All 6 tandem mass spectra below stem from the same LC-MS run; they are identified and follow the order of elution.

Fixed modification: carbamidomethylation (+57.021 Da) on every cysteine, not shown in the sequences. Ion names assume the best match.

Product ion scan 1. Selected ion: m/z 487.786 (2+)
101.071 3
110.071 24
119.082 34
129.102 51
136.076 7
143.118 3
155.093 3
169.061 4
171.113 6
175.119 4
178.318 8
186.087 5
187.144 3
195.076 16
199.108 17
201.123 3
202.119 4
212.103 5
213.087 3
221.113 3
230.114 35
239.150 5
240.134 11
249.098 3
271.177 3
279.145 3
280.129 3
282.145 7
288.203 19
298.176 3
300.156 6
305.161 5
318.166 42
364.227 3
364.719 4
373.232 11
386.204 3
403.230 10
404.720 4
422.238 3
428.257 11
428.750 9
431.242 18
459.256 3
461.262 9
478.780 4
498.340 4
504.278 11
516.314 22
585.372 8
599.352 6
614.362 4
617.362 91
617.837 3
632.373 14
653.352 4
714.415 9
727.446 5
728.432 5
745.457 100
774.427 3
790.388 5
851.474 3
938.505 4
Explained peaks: y6 (745.457) | y5 (617.362) | b2 (230.114) | y4 (516.314) | y2 (288.203) | y7-H2O++ (428.257) | y6++ (373.232) | y3 (403.230) | y7-NH3++ (428.750) | y5-H2O (599.352) | b2-H2O (212.103) | y6-H2O (727.446) | y6-NH3 (728.432) | p-H2O++ (478.780) | a2 (202.119) | y6-NH3++ (364.719) | y3-NH3 (386.204) | b7++ (422.238) | b4 (459.256) | b2-NH3 (213.087) | imm(Q) (101.071) | y6-H2O++ (364.227) | y2-NH3 (271.177)
Proposed peptide: TQKTIDRL
Est. probability: 0.99
Mods: none
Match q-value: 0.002

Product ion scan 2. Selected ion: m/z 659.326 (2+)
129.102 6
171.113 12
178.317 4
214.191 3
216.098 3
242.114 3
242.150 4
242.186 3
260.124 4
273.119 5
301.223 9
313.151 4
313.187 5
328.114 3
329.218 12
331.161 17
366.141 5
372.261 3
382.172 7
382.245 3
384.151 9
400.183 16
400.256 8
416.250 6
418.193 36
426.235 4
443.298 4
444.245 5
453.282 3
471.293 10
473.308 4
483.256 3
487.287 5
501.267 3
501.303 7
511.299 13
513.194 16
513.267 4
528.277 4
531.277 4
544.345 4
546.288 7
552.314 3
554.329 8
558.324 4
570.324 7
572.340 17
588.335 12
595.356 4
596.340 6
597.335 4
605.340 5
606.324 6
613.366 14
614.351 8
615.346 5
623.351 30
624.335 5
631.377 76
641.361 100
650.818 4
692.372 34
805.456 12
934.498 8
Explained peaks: y5 (692.372) | b5 (513.194) | y6 (805.456) | b4 (384.151) | y7 (934.498) | b4-H2O (366.141)
Proposed peptide: (pyro)-QGSQELPREKY
Est. probability: 0.90
Mods: cyclisation to pyroglutamate on the N-terminus
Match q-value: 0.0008

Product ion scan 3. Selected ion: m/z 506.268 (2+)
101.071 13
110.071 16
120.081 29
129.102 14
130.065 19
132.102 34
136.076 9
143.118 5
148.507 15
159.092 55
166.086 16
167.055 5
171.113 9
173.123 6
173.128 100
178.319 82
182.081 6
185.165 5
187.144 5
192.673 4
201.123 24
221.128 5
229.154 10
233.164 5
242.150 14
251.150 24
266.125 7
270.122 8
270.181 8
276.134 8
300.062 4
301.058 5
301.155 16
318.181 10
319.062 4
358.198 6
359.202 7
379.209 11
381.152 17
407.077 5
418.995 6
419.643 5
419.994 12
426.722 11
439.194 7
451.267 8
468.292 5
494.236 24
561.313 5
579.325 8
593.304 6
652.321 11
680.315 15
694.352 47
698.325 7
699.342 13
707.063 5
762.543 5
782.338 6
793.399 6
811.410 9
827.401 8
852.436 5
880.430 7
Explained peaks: a2 (173.128) | imm(W) (159.092) | b6 (694.352) | y1 (132.102) | b2 (201.123) | internal-LHQD (494.236) | internal-HQD (381.152) | imm(H) (110.071) | y5-H2O (680.315) | imm(Q) (101.071) | internal-LHQ (379.209) | y2 (318.181) | y6 (811.410) | b5 (579.325) | b4 (451.267) | y5 (698.325) | b7 (880.430) | y6-H2O (793.399) | a7 (852.436) | b5-H2O (561.313)
Proposed peptide: TVLHQDWL
Est. probability: 0.99
Mods: none
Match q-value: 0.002

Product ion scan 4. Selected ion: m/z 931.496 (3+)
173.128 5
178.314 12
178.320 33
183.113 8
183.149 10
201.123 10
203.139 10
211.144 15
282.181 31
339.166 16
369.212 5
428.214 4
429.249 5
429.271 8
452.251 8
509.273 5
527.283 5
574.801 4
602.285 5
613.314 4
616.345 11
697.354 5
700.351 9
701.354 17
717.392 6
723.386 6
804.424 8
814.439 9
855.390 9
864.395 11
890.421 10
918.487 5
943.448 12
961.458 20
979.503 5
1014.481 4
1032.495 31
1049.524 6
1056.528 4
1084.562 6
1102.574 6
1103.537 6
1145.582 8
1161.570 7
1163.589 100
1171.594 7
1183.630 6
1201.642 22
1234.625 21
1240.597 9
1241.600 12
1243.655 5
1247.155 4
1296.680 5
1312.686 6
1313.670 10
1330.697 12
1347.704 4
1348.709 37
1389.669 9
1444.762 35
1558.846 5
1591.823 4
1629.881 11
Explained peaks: y13 (1163.589) | b14 (1348.709) | y16 (1444.762) | b3-H2O (282.181) | b13 (1201.642) | y14 (1234.625) | internal-PL (211.144) | b14-H2O (1330.697) | b17 (1629.881) | internal-PL-CO (183.149) | y2 (203.139) | b2 (201.123) | y13-H2O (1145.582) | b2-H2O (183.113) | b13-H2O (1183.630) | b12 (1102.574) | b15++ (723.386) | b12-H2O (1084.562) | y11 (979.503) | b16 (1558.846) | a2 (173.128) | b6-H2O (527.283) | internal-FPLA (429.249) | y28++ (1296.680) | b10 (918.487) | b4-H2O (369.212) | y27++ (1247.155) | y15 (1347.704) | y17 (1591.823)
Proposed peptide: VTVSSASTKGPSVFPLAPSSKSTSGGTAAL
Est. probability: 0.90
Mods: none
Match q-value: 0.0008
Species: Homo sapiens

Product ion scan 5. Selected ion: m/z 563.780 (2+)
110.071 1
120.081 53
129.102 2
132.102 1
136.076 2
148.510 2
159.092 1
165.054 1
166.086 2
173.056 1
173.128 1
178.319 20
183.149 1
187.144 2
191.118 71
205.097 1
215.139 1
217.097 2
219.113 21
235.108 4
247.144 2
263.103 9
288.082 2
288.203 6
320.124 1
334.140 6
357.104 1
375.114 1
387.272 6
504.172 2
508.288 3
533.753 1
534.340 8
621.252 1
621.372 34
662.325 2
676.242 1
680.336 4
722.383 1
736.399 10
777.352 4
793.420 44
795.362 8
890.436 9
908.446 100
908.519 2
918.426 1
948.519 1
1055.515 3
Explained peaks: y8 (908.446) | a2 (191.118) | imm(F) (120.081) | y7 (793.420) | y5 (621.372) | b2 (219.113) | y6 (736.399) | y8-H2O (890.436) | internal-FD (263.103) | y4 (534.340) | y2 (288.203) | b3 (334.140) | y3 (387.272) | internal-SF (235.108) | y9 (1055.515) | internal-DGD (288.082) | internal-SF-H2O (217.097) | internal-FV (247.144) | internal-DG (173.056) | y1 (132.102) | internal-FDG (320.124) | internal-DGDS (375.114)
Proposed peptide: AFDGDSFVRL
Est. probability: 0.99
Mods: none
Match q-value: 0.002
Species: Homo sapiens

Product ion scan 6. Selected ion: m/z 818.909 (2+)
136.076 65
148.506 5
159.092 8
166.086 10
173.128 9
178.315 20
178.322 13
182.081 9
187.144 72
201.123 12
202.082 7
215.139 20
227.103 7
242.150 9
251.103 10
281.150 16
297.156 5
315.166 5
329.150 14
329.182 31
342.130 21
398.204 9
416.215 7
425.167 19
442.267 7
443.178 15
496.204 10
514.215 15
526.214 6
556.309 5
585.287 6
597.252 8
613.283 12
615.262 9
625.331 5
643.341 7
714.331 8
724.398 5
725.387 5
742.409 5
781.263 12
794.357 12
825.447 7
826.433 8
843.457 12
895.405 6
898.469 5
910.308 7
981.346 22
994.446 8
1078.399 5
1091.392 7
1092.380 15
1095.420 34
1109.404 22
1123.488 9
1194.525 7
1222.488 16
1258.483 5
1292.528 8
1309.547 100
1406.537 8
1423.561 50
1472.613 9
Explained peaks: imm(Y) (136.076) | b3 (329.182) | internal-PED (342.130) | y2 (281.150) | internal-PEDTA (514.215) | internal-TPED (443.178) | y7 (794.357) | internal-PEDTAV (613.283) | b8 (843.457) | b2 (201.123) | a2 (173.128) | y1 (182.081) | b8-NH3 (826.433) | b6 (643.341) | b8-H2O (825.447) | b4 (442.267) | y8 (895.405) | b7-NH3 (725.387) | b7-H2O (724.398) | b5 (556.309) | b7 (742.409) | internal-LNS (315.166) | internal-LNS-H2O (297.156) | b6-H2O (625.331)
Proposed peptide: SLQLNSVTPEDTAVY
Est. probability: 0.99
Mods: none
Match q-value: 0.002
Species: Homo sapiens

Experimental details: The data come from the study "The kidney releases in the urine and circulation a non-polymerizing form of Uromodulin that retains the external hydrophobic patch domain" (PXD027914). The sample was sourced from Homo sapiens. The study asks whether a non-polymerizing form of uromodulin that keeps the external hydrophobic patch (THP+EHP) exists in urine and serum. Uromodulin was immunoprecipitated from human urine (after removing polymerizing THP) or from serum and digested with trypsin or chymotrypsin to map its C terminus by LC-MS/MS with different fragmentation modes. Conditions of this sample: method: Orbitrap Fusion Lumos, chymotrypsin digest, EThcD. Protease used: chymotrypsin. Fragmentation type: HCD.